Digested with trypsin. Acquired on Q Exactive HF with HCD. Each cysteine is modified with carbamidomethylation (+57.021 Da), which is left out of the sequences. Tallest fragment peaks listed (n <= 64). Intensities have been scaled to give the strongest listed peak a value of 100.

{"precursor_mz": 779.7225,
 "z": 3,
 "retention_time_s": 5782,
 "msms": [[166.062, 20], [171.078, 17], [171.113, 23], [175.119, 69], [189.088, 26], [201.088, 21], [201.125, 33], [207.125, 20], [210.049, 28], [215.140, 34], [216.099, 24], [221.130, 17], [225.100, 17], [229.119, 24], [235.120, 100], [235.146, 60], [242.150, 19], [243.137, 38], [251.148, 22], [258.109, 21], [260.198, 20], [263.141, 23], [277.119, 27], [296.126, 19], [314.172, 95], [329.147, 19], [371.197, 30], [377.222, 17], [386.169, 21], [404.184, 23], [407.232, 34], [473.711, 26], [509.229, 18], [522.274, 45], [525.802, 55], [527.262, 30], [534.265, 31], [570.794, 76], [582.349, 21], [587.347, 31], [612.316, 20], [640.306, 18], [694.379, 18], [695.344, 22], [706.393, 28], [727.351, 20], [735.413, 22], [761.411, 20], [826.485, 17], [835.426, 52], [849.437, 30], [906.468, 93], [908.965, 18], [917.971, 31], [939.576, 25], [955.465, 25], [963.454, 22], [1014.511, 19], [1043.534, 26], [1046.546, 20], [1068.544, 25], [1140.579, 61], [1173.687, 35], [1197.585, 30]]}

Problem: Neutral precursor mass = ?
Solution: First m/z − 1.00728, then × 3: 2336.146 Da.

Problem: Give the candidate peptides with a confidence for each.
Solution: STSQVHSVELEPHAEFVGIDR
ID confidence: 99%

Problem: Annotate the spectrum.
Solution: 171.078 (b2-18), 175.119 (y1), 189.088 (b2), 258.109 (b3-18), 386.169 (b4-18), 404.184 (b4), 522.274 (y9(2+)), 570.794 (y10(2+)), 612.316 (a6), 640.306 (b6), 706.393 (y6), 727.351 (b7), 835.426 (y7), 849.437 (y15(2+)), 906.468 (y8), 908.965 (y16-18(2+)), 917.971 (y16(2+)), 955.465 (b9), 1043.534 (y9), 1068.544 (b10), 1140.579 (y10), 1197.585 (b11)

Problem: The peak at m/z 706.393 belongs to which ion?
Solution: At m/z 706.393 the ion is y6, which denotes the last 6 residues (FVGIDR), charge 1+.

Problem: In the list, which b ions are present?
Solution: b2, b4, b6, b7, b9, b10 and b11.

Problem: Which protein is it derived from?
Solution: VAB-10A protein (G5EEC3, Caenorhabditis elegans), residues 2737 to 2757 (other genes whose proteins hold it: 1).